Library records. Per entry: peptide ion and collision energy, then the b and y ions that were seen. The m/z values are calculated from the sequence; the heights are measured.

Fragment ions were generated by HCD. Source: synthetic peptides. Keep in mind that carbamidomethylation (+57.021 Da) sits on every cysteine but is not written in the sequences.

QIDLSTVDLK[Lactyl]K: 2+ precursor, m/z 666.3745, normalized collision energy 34
147.113	280	y1
242.150	135	b2
347.229	850	y2
357.177	156	b3
460.313	410	y3
470.261	54	b4
575.340	490	y4
674.408	284	y5
775.456	531	y6
862.488	999	y7
975.572	243	y8
985.520	69	b9
1090.599	802	y9
1185.636	17	b10
1203.683	73	y10

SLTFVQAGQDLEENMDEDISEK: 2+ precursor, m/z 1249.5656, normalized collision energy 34
147.113	167	y1
201.123	680	b2
276.155	175	y2
302.171	999	b3
363.187	827	y3
449.239	222	b4
476.271	412	y4
548.308	262	b5
591.298	371	y5
720.341	478	y6
747.404	102	b7
835.368	513	y7
966.408	424	y8
1080.451	560	y9
1209.494	474	y10
1338.537	430	y11
1451.621	413	y12
1566.648	366	y13
1751.728	548	y15
1822.765	297	y16

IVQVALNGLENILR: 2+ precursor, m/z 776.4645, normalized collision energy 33
175.119	170	y1
213.160	802	b2
288.203	103	y2
341.218	711	b3
401.287	33	y3
440.287	136	b4
511.324	101	b5
515.330	157	y4
624.408	23	b6
644.373	169	y5
757.457	88	y6
814.478	431	y7
928.521	689	y8
1041.605	717	y9
1112.642	999	y10
1211.711	502	y11
1339.769	245	y12

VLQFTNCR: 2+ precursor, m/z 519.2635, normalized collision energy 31
175.119	216	y1
213.160	293	b2
275.624	55	y4++
335.150	112	y2
341.218	109	b3
349.158	39	y5++
413.187	37	y6++
449.193	153	y3
469.729	47	y7++
550.240	399	y4
697.309	896	y5
703.377	13	b6
825.367	999	y6
938.451	121	y7

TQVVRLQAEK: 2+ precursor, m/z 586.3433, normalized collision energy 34
147.113	19	y1
230.114	588	b2
276.155	10	y2
329.182	142	b3
422.256	67	y7++
428.250	68	b4
471.790	42	y8++
584.352	7	b5
843.505	999	y7
942.573	248	y8
1070.632	31	y9